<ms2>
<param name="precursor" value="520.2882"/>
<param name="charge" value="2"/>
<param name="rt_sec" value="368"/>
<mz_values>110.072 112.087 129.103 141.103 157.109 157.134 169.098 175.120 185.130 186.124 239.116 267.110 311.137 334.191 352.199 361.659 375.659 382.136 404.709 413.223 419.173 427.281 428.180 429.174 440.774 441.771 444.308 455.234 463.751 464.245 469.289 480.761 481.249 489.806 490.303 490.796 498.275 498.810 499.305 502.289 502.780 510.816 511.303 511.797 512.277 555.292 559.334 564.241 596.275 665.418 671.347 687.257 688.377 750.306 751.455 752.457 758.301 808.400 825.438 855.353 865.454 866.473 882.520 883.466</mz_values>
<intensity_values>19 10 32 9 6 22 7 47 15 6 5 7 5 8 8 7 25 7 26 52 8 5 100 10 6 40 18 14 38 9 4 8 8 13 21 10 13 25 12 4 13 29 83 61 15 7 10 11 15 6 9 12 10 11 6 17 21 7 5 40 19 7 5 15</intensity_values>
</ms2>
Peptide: LTHEDLRR, probability 99%
Modified residues: none
Error: +4.6 ppm
Bonds covered: 6 of 7
Source protein: bis(5'-nucleosyl)-tetraphosphatase (symmetrical) (DEACI_0017, A0A8S0Y1B5)
Protein positions: 218-225
Peaks accounted for: 110.072 -> immonium H | 112.087 -> immonium R-NH3 | 157.109 -> y1-H2O | 175.120 -> y1 | 334.191 -> b3-H2O | 352.199 -> b3 | 382.136 -> int HED | 404.709 -> y6-NH3 2+ | 413.223 -> y6 2+ | 427.281 -> y3-NH3 | 444.308 -> y3 | 455.234 -> y7-NH3 2+ | 463.751 -> y7 2+ | 481.249 -> b4 | 559.334 -> y4 | 596.275 -> b5 | 671.347 -> y5-NH3 | 688.377 -> y5 | 825.438 -> y6 | 865.454 -> b7
Another precursor seems to contribute: IAPAEEHGES/2 at m/z 520.24, with 185.130 -> b2 | 429.174 -> y4 | 687.257 -> y6 | 758.301 -> y7 | 855.353 -> y8

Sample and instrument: This one is from Acididesulfobacillus acetoxydans. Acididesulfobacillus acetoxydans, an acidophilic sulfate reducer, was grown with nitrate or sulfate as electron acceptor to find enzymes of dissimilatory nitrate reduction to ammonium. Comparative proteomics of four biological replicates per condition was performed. Experimental condition: strain: DSM 29876; material: cells; medium: anoxic basal medium with glycerol and yeast extract; time: mid-exponential phase; treatment: sulfate as electron acceptor (20 mM sulfate). The sample was digested using trypsin. MS/MS on Orbitrap Exploris 480, fragmentation by HCD.